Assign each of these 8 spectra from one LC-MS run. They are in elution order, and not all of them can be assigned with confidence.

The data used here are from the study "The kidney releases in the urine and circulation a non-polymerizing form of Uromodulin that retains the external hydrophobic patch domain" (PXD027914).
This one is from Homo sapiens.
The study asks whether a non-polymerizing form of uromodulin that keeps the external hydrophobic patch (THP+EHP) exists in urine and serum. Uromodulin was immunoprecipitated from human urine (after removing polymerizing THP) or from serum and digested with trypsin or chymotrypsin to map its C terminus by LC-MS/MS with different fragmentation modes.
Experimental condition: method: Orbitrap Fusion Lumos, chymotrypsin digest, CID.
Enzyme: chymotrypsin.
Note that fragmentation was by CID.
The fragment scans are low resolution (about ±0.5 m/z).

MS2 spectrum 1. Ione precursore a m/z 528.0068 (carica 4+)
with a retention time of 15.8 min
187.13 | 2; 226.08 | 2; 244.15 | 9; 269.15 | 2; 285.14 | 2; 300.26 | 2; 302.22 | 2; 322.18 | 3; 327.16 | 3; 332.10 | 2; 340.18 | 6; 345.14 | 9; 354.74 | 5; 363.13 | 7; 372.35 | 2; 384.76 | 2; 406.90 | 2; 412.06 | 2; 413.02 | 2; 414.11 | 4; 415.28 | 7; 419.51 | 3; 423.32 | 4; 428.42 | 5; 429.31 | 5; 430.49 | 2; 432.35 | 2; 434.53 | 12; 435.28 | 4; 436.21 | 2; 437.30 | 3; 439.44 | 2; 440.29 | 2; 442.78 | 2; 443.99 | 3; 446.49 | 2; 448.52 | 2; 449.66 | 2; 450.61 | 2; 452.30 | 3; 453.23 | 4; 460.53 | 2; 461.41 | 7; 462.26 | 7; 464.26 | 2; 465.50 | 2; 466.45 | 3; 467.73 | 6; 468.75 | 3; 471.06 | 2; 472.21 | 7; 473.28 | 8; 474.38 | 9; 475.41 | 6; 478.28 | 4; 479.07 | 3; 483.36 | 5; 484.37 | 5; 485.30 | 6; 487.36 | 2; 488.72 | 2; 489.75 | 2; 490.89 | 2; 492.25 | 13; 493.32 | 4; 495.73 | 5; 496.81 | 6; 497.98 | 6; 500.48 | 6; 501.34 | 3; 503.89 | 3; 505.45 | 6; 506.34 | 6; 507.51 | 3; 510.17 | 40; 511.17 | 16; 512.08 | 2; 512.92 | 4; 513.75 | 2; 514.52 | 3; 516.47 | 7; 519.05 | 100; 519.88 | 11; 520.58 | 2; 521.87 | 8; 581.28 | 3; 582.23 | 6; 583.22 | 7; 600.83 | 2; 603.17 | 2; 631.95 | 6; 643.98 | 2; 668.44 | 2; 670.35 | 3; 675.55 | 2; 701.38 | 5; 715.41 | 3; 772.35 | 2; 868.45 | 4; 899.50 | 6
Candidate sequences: {"ADGQ(deam)M(ox)LHIKKAEVSDTGQY selected as M+1": "55%", "ADGQM(ox)LHIKKAEVSDTGQY selected as M+2": "20%", "ADGQM(ox)LHIKKAEVSDTGQ(deam)Y selected as M+1": "15%"}
The extra dalton could be deamidation or an isotope peak.
Protein: Hemicentin-1 (HMCN1, Q96RW7) | Measured neutral mass: 2107.998 Da (M+1 peak)
Annotation for the leading candidate:
244.15	b3
345.14	a4
474.38	b13-H2O+++

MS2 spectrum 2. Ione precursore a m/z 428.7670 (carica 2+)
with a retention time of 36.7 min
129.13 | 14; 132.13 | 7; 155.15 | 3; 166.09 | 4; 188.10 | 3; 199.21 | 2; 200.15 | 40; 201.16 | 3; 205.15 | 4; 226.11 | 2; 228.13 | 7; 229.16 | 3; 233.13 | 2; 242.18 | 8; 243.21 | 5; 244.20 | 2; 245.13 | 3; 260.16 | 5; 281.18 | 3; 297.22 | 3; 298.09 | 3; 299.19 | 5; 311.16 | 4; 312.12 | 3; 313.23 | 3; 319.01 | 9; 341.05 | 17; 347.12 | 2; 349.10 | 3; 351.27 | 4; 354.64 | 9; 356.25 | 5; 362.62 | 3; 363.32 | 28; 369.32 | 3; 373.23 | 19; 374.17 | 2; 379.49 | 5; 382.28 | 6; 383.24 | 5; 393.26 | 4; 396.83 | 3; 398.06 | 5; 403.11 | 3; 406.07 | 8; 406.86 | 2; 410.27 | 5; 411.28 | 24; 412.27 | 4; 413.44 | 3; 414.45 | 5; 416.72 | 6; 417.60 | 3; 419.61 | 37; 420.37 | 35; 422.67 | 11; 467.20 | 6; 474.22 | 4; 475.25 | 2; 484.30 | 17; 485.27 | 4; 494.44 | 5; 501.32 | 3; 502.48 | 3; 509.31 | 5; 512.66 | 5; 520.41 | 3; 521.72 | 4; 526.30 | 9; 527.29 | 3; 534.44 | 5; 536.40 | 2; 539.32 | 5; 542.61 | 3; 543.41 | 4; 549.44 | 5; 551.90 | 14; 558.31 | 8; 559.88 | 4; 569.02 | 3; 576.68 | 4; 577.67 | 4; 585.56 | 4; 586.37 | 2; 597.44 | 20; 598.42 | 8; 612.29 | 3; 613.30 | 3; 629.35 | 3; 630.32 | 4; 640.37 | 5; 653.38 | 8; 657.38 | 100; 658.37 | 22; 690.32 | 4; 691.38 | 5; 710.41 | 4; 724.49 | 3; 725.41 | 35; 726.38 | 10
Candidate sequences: {"AKVGQLQL": "90%", "KVQQLQI": "5%"}
The fragments do not clearly separate these candidates.
Error: +1.9 ppm | Protein: Plasma protease C1 inhibitor (SERPING1, P05155) | Measured neutral mass: 855.519 Da
Annotation for the leading candidate:
132.13	y1
200.15	b2
260.16	y2
281.18	b3-H2O
299.19	b3
363.32	b7++
373.23	y3
374.17	y3 isotope
419.61	p-H2O++
484.30	b5
485.27	b5 isotope
501.32	y4
558.31	y5
597.44	b6
598.42	b6 isotope
640.37	y6-NH3
657.38	y6
658.37	y6 isotope
725.41	b7
726.38	b7 isotope

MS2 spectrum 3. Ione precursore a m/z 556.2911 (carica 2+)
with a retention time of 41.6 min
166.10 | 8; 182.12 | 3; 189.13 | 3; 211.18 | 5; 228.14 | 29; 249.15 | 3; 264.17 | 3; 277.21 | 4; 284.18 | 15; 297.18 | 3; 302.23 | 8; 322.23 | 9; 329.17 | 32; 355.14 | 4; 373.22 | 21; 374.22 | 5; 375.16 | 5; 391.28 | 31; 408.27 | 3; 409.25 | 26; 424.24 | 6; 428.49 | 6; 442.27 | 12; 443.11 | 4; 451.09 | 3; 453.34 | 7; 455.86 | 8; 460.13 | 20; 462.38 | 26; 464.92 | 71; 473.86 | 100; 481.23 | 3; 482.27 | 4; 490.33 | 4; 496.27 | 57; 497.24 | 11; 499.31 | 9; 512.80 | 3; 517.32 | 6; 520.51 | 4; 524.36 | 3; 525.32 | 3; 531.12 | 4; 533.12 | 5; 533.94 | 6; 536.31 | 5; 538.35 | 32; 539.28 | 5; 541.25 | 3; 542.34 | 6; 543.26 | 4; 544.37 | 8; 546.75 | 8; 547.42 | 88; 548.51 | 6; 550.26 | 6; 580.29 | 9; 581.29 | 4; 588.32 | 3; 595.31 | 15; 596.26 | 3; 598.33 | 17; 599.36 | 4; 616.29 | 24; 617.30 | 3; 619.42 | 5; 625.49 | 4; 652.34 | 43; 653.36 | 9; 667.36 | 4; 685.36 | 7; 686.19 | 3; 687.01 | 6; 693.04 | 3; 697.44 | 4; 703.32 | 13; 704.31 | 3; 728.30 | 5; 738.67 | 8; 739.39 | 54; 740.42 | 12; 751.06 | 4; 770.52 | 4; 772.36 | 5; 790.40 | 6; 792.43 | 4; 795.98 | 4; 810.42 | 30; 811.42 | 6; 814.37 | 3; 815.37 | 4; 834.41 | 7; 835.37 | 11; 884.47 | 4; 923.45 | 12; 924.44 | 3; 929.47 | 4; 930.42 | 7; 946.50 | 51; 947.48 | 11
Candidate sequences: {"STLASGVSSRF": "99%"}
Error: +0.6 ppm | Measured neutral mass: 1110.568 Da
Annotation:
166.10	y1
189.13	b2
284.18	b3-H2O
302.23	b3
322.23	y2
355.14	b4-H2O
373.22	b4
374.22	b4 isotope
409.25	y3
442.27	b5-H2O
443.11	b5-H2O isotope
460.13	b5
462.38	y9++
473.86	b10++
496.27	y4
497.24	y4 isotope
499.31	b6-H2O
517.32	b6
547.42	p-H2O++
595.31	y5
596.26	y5 isotope
598.33	b7-H2O
599.36	b7-H2O isotope
616.29	b7
617.30	b7 isotope
652.34	y6
653.36	y6 isotope
685.36	b8-H2O
686.19	b8-H2O isotope
703.32	b8
704.31	b8 isotope
739.39	y7
740.42	y7 isotope
772.36	b9-H2O
790.40	b9
792.43	y8-H2O
810.42	y8
811.42	y8 isotope
923.45	y9
924.44	y9 isotope
929.47	b10-NH3
946.50	b10
947.48	b10 isotope

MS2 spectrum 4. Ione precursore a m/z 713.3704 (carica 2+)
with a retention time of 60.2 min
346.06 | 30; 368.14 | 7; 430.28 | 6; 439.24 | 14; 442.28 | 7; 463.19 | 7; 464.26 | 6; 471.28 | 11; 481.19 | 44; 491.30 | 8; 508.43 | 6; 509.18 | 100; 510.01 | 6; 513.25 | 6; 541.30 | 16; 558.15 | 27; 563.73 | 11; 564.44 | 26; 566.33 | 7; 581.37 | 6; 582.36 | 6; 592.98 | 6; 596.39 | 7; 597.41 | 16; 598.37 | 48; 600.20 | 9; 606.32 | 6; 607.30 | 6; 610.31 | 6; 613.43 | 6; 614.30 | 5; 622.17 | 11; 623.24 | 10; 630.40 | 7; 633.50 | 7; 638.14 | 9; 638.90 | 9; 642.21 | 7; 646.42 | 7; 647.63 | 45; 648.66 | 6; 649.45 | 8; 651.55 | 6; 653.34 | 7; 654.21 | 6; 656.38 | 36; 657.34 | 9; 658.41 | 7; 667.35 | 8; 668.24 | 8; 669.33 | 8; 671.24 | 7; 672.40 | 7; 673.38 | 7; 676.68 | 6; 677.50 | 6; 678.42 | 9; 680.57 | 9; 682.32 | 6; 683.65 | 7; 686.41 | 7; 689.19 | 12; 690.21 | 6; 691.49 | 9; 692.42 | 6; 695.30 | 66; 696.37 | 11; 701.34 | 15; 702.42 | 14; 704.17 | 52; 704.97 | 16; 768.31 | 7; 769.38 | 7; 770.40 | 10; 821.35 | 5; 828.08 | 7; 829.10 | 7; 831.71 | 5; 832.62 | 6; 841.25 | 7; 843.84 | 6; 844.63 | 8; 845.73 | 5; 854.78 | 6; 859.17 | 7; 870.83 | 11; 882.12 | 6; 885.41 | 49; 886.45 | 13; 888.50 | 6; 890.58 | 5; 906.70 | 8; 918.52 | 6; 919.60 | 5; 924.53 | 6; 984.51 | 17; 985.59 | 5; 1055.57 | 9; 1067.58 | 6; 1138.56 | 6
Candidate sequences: {"GALEAVN(deam)GGPEAARL": "95%"}
Error: +0.2 ppm | Protein: Alpha-N-acetylglucosaminidase (NAGLU, P54802) | Measured neutral mass: 1424.726 Da
Annotation:
430.28	y4
442.28	b5
513.25	a6
541.30	b6
649.45	y13++
656.38	y6
657.34	y6 isotope
695.30	b8-H2O
704.17	p-H2O++
770.40	y8 or b9
885.41	y9
886.45	y9 isotope
984.51	y10
985.59	y10 isotope
1055.57	y11
1067.58	b12
1138.56	b13

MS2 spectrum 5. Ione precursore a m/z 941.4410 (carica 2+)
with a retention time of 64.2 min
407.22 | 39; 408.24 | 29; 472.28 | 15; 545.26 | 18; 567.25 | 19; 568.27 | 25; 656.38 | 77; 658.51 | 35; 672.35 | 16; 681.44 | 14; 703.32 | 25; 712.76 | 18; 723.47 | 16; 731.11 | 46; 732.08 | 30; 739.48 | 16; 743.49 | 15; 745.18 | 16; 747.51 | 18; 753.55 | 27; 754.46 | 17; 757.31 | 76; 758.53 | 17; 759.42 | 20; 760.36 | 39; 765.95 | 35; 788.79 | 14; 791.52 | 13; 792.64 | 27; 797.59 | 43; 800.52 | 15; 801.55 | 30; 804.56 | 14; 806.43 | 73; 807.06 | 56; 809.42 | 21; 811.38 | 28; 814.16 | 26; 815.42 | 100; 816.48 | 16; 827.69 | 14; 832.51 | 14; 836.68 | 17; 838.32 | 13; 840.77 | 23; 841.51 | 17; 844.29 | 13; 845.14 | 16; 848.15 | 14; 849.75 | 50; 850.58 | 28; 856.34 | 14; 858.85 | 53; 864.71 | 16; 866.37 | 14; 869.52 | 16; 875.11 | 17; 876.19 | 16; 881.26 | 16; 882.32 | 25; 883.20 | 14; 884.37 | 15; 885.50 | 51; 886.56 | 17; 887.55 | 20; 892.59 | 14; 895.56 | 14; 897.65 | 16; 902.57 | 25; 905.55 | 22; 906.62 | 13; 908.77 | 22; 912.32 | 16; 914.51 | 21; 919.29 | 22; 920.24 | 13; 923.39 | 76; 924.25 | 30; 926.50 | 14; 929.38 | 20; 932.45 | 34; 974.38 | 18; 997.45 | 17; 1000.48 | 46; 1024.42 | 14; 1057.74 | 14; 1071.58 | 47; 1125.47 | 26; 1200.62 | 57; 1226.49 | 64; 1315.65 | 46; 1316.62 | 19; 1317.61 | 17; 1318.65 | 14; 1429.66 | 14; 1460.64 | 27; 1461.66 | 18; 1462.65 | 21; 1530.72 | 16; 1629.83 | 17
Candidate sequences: {"LAKEN(deam)VTQDAEDNTVSF": "85%", "anything else": "15%"}
Error: +1.8 ppm | Protein: Platelet glycoprotein 4 (CD36, P16671) | Measured neutral mass: 1880.867 Da
Annotation:
567.25	y5
656.38	b6
658.51	b12++
739.48	b7-H2O
757.31	b7
765.95	b14++
811.38	y7
815.42	b15++
849.75	y15++
858.85	b16++
882.32	y8
883.20	y8 isotope
885.50	b8
886.56	b8 isotope
932.45	p-H2O++
997.45	y9
1000.48	b9
1071.58	b10
1125.47	y10
1200.62	b11
1226.49	y11
1315.65	b12
1316.62	b12 isotope
1429.66	b13
1530.72	b14
1629.83	b15

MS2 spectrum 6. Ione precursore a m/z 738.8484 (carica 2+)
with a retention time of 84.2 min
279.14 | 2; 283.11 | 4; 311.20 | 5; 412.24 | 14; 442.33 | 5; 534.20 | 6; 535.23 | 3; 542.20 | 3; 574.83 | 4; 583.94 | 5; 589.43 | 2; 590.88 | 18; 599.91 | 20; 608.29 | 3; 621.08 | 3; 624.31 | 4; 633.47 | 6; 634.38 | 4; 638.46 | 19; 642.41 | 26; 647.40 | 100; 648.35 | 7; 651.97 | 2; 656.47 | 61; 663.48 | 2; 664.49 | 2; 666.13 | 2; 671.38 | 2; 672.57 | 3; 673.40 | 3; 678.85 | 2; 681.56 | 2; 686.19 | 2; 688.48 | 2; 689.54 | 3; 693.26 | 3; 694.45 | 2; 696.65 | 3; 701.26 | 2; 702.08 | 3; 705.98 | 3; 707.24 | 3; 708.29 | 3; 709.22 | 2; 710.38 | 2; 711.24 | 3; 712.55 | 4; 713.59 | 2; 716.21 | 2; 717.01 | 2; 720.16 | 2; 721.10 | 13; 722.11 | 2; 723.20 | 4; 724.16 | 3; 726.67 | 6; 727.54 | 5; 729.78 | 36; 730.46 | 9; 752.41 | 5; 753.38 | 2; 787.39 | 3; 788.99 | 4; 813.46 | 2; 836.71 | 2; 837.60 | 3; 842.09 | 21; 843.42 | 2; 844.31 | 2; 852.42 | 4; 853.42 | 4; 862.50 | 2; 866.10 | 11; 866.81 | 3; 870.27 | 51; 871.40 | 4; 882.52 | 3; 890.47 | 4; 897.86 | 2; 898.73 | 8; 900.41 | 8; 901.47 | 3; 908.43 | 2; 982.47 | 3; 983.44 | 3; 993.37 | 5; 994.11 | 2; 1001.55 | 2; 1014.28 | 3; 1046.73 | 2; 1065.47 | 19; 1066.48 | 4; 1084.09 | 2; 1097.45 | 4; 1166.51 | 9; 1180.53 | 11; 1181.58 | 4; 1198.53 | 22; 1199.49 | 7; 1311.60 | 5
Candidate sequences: {"YFTPN(deam)KTEDTIF": "90%"}
Error: +0.1 ppm | Measured neutral mass: 1475.682 Da
Annotation:
279.14	y2
283.11	a2
311.20	b2
412.24	b3
590.88	b10-H2O++
599.91	b10++
647.40	b11-H2O++
656.47	b11++
707.24	y6-H2O
729.78	p-H2O++
752.41	b6
753.38	b6 isotope
982.47	b8
1065.47	y9
1066.48	y9 isotope
1097.45	b9
1166.51	y10
1180.53	b10-H2O
1198.53	b10
1199.49	b10 isotope
1311.60	b11

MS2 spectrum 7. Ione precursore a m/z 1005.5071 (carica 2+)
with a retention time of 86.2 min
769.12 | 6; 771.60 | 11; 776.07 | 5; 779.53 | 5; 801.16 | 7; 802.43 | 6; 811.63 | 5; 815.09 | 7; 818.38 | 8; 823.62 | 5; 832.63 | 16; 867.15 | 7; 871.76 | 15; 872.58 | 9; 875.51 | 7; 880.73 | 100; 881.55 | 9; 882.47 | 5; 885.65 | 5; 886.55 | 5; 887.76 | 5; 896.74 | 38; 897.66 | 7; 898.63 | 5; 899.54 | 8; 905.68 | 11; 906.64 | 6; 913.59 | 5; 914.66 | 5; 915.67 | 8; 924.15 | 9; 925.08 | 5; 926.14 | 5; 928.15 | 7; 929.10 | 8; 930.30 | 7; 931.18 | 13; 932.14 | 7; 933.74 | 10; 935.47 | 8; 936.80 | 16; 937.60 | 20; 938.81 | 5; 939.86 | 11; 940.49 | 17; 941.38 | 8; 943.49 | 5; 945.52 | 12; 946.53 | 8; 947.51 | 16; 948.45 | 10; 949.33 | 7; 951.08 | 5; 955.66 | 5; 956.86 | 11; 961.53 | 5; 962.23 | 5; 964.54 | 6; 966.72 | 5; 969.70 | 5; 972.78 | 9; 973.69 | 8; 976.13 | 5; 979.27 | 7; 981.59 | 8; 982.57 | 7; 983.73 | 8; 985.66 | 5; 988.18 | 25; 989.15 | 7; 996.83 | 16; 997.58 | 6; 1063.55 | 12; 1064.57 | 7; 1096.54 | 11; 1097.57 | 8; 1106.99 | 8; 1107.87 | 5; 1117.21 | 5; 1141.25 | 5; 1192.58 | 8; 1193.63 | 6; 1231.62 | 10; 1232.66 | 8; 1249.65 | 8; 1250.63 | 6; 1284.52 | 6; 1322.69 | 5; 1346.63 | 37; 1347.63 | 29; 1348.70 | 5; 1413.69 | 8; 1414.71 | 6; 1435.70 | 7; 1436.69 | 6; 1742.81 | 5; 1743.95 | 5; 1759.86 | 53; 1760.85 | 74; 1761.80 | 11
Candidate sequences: {"HLPNLNEEQRN(deam)GFIQSL": "95%"}
Error: +1.5 ppm | Protein: Immunoglobulin G-binding protein A (spa, P38507) | Measured neutral mass: 2009.000 Da
Annotation:
779.53	y7
818.38	b7
880.73	y15++
896.74	b15++
935.47	y8
947.51	b8
948.45	b8 isotope
996.83	p-H2O++
1063.55	y9
1064.57	y9 isotope
1192.58	y10
1193.63	y10 isotope
1231.62	b10
1232.66	b10 isotope
1346.63	b11
1347.63	b11 isotope
1435.70	y12
1436.69	y12 isotope
1742.81	y15-NH3
1743.95	y15-NH3 isotope
1759.86	y15

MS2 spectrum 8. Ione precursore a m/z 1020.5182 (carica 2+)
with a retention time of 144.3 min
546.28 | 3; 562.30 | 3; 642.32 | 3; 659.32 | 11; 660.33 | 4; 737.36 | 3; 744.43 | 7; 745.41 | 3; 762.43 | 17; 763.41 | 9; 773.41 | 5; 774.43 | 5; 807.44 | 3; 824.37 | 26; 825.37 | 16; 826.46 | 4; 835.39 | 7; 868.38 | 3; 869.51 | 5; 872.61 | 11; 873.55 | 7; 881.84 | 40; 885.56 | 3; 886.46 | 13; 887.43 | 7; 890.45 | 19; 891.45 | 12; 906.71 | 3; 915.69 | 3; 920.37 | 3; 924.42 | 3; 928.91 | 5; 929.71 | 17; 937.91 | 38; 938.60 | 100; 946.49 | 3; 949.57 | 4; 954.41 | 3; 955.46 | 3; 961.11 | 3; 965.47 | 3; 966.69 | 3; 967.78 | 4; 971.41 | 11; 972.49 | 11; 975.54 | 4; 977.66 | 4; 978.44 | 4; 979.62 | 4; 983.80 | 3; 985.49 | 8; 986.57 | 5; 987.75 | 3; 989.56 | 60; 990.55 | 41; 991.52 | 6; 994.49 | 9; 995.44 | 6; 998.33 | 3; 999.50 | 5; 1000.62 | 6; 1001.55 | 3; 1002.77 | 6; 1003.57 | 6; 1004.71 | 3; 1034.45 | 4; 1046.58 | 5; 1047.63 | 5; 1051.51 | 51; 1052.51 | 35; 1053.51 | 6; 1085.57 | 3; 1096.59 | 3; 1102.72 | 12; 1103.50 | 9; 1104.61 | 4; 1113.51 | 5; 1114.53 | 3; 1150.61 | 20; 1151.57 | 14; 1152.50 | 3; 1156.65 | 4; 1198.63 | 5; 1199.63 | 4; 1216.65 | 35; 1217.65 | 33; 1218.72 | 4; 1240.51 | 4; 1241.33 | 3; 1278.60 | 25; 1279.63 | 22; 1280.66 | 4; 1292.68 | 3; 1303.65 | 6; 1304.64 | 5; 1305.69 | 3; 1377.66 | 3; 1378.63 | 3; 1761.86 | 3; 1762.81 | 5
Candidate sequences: {"ILGYDTVQVGGISDTNQIF": "99%"}
Error: +0.3 ppm | Measured neutral mass: 2039.022 Da
Annotation:
562.30	b5
737.36	y6
744.43	b7-H2O
762.43	b7
763.41	b7 isotope
807.44	y7-NH3
824.37	y7
825.37	y7 isotope
872.61	b8-H2O
890.45	b8
891.45	b8 isotope
971.41	b9-H2O
989.56	b9
990.55	b9 isotope
994.49	y9
995.44	y9 isotope
1034.45	y10-NH3
1046.58	b10
1051.51	y10
1052.51	y10 isotope
1085.57	b11-H2O
1150.61	y11
1151.57	y11 isotope
1198.63	b12-H2O
1216.65	b12
1217.65	b12 isotope
1278.60	y12
1279.63	y12 isotope
1303.65	b13
1304.64	b13 isotope
1377.66	y13
1378.63	y13 isotope
1761.86	b17